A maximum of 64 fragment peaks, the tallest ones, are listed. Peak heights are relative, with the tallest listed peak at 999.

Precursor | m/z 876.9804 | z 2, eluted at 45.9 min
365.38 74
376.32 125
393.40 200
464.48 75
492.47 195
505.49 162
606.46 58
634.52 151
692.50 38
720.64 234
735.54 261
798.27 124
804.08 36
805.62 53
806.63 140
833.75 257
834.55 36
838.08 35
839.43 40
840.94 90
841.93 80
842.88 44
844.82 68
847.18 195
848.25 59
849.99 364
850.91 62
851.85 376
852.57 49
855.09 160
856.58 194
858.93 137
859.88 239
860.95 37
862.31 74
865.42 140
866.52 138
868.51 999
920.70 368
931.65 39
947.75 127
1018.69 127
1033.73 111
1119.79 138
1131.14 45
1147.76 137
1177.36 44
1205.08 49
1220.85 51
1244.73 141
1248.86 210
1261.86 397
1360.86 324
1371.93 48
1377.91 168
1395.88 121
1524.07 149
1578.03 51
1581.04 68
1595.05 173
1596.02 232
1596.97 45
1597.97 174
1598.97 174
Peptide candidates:
#1 [TMT6plex]-YVNNLNATEEK[TMT6plex] (prob. 0.99)
Intensity explained: 45%; Bond coverage: 10 of 10; Protein match: Superoxide dismutase [Mn], mitochondrial (Sod2, P09671); Measured neutral mass: 1751.946 Da; Specificity: one end was not made by the enzyme; Order not shown by the fragments: none
Interpreted peaks:
365.38 74 a1
376.32 125 y1
393.40 200 b1
464.48 75 a2
492.47 195 b2
505.49 162 y2
606.46 58 b3
634.52 151 y3
692.50 38 a4
720.64 234 b4
735.54 261 y4
798.27 124 unassigned
804.08 36 unassigned
805.62 53 a5
806.63 140 y5
833.75 257 b5
834.55 36 unassigned
838.08 35 unassigned
839.43 40 unassigned
840.94 90 unassigned
841.93 80 unassigned
842.88 44 unassigned
844.82 68 unassigned
847.18 195 unassigned
848.25 59 unassigned
849.99 364 unassigned
850.91 62 unassigned
851.85 376 unassigned
852.57 49 unassigned
855.09 160 unassigned
856.58 194 unassigned
858.93 137 unassigned
859.88 239 unassigned
860.95 37 unassigned
862.31 74 unassigned
865.42 140 unassigned
866.52 138 unassigned
868.51 999 unassigned
920.70 368 y6
931.65 39 unassigned
947.75 127 b6
1018.69 127 b7
1033.73 111 y7
1119.79 138 b8
1131.14 45 unassigned
1147.76 137 y8
1177.36 44 unassigned
1205.08 49 unassigned
1220.85 51 a9
1244.73 141 y9-NH3
1248.86 210 b9
1261.86 397 y9
1360.86 324 y10
1371.93 48 unassigned
1377.91 168 b10
1395.88 121 unassigned
1524.07 149 unassigned
1578.03 51 unassigned
1581.04 68 unassigned
1595.05 173 unassigned
1596.02 232 unassigned
1596.97 45 unassigned
1597.97 174 unassigned
1598.97 174 unassigned

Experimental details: Material from Mus musculus was analysed. Sample details: strain: Diversity Outbred; material: heart; mixed in run: 10 mice of ages 6, 12 and 18 months, both sexes. The digestion used trypsin. Recorded with CID fragmentation (instrument: Orbitrap Fusion). Low-resolution MS/MS; allow 0.5 m/z on fragment masses.